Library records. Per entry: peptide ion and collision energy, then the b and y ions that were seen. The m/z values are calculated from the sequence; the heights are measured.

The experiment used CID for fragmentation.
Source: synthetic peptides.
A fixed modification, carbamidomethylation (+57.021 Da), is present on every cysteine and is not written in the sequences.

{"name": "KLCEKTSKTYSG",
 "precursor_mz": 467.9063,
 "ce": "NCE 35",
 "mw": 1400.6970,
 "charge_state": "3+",
 "peak_list": [[163.071, 10, "y2+"], [321.658, 10, "y6++"], [372.182, 30, "y7++"], [380.705, 10, "b6++"], [427.182, 20, "y4+"], [436.230, 5, "y8++"], [531.260, 10, "b4+"], [538.792, 5, "b9++"], [555.277, 15, "y5+"], [580.766, 35, "y10++"], [620.324, 30, "b10++"], [637.308, 100, "y11++"], [642.309, 50, "y6+"], [659.354, 40, "b5+"], [663.840, 25, "b11++"], [743.357, 20, "y7+"]]}

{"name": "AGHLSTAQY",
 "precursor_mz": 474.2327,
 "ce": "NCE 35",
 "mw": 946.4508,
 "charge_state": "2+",
 "peak_list": [[182.081, 40, "y1+"], [266.125, 2, "b3+"], [310.140, 14, "y2+"], [319.666, 3, "b7++"], [379.209, 7, "b4+"], [381.177, 3, "y3+"], [383.696, 56, "b8++"], [438.714, 1, "y8++"], [466.241, 36, "b5+"], [482.225, 2, "y4+"], [567.289, 6, "b6+"], [569.257, 4, "y5+"], [638.326, 30, "b7+"], [682.341, 1, "y6+"], [766.384, 100, "b8+"]]}

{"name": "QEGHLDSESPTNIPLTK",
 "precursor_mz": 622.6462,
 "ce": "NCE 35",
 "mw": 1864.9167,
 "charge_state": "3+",
 "peak_list": [[248.160, 2, "y2+"], [384.170, 2, "b7++"], [442.266, 100, "y8++"], [448.691, 8, "b8++"], [458.297, 44, "y4+"], [485.782, 33, "y9++"], [492.207, 27, "b9++"], [540.733, 3, "b10++"], [565.273, 2, "b5+"], [571.381, 8, "y5+"], [591.257, 9, "b11++"], [593.819, 2, "y11++"], [648.279, 6, "b12++"], [680.300, 2, "b6+"], [685.424, 12, "y6+"], [704.821, 20, "b13++"], [786.472, 11, "y7+"], [804.915, 3, "y15++"], [809.889, 3, "b15++"], [860.413, 6, "b16++"], [883.525, 34, "y8+"], [896.374, 12, "b8+"], [970.557, 9, "y9+"], [983.406, 28, "b9+"]]}

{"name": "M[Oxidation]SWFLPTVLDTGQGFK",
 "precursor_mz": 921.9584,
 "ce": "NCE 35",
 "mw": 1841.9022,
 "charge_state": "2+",
 "peak_list": [[421.154, 8, "b3+"], [536.283, 1, "y5+"], [568.222, 6, "b4+"], [637.330, 4, "y6+"], [638.351, 1, "y12++"], [681.307, 12, "b5+"], [752.357, 7, "y7+"], [804.925, 3, "y14++"], [865.441, 15, "y8+"], [964.510, 2, "y9+"], [978.475, 5, "b8+"], [1065.557, 2, "y10+"], [1091.559, 3, "b9+"], [1162.610, 100, "y11+"], [1206.586, 2, "b10+"], [1275.694, 17, "y12+"], [1422.763, 10, "y13+"]]}

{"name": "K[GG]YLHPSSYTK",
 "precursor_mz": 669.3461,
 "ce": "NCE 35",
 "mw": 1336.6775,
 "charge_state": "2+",
 "peak_list": [[248.160, 4, "y2+"], [406.208, 11, "b2+"], [411.224, 4, "y3+"], [498.256, 7, "y4+"], [519.293, 38, "b3+"], [545.769, 3, "b8++"], [548.277, 3, "y9++"], [585.288, 9, "y5+"], [596.293, 7, "b9++"], [656.351, 62, "b4+"], [682.341, 100, "y6+"], [753.404, 1, "b5+"], [819.400, 40, "y7+"], [840.436, 3, "b6+"], [927.468, 3, "b7+"], [932.484, 38, "y8+"], [1090.532, 10, "b8+"], [1095.547, 4, "y9+"], [1191.579, 10, "b9+"]]}

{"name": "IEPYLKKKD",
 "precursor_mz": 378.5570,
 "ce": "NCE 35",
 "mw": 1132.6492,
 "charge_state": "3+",
 "peak_list": [[134.045, 1, "y1+"], [243.134, 15, "b2+"], [316.211, 2, "y5++"], [340.187, 21, "b3+"], [372.718, 8, "b6++"], [446.269, 100, "y7++"], [500.813, 7, "b8++"], [510.790, 11, "y8++"], [518.330, 4, "y4+"]]}

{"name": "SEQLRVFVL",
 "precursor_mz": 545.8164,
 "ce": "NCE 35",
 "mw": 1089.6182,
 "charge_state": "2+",
 "peak_list": [[217.082, 2, "b2+"], [231.170, 8, "y2+"], [345.140, 2, "b3+"], [373.750, 2, "y6++"], [378.239, 4, "y3+"], [430.735, 6, "b7++"], [437.779, 5, "y7++"], [458.225, 3, "b4+"], [477.307, 5, "y4+"], [480.269, 100, "b8++"], [502.300, 3, "y8++"], [614.326, 8, "b5+"], [633.408, 4, "y5+"], [713.394, 8, "b6+"], [746.492, 2, "y6+"], [860.462, 19, "b7+"], [874.551, 5, "y7+"], [959.531, 14, "b8+"]]}

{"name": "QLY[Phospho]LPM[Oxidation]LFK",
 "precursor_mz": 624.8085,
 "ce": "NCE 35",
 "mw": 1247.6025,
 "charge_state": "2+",
 "peak_list": [[242.150, 3, "b2+"], [294.181, 8, "y2+"], [407.265, 8, "y3+"], [485.180, 2, "b3+"], [504.237, 9, "y7++"], [554.301, 6, "y4+"], [560.779, 3, "y8++"], [598.264, 16, "b4+"], [651.353, 100, "y5+"], [764.438, 10, "y6+"], [842.352, 2, "b6+"], [1007.467, 14, "y7+"], [1102.504, 1, "b8+"], [1120.551, 1, "y8+"]]}

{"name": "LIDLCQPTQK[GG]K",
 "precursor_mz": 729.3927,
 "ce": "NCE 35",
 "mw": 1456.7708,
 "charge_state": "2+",
 "peak_list": [[227.175, 5, "b2+"], [342.202, 29, "b3+"], [389.251, 22, "y2+"], [455.286, 10, "b4+"], [502.253, 20, "y7++"], [517.309, 11, "y3+"], [558.795, 26, "y8++"], [615.317, 15, "b5+"], [616.309, 69, "y9++"], [618.357, 9, "y4+"], [656.340, 5, "b10++"], [672.851, 49, "y10++"], [715.410, 100, "y5+"], [743.376, 12, "b6+"], [840.428, 2, "b7+"], [843.468, 18, "y6+"], [941.476, 3, "b8+"], [1003.499, 45, "y7+"], [1069.535, 6, "b9+"], [1116.583, 13, "y8+"], [1231.610, 21, "y9+"], [1311.673, 11, "b10+"]]}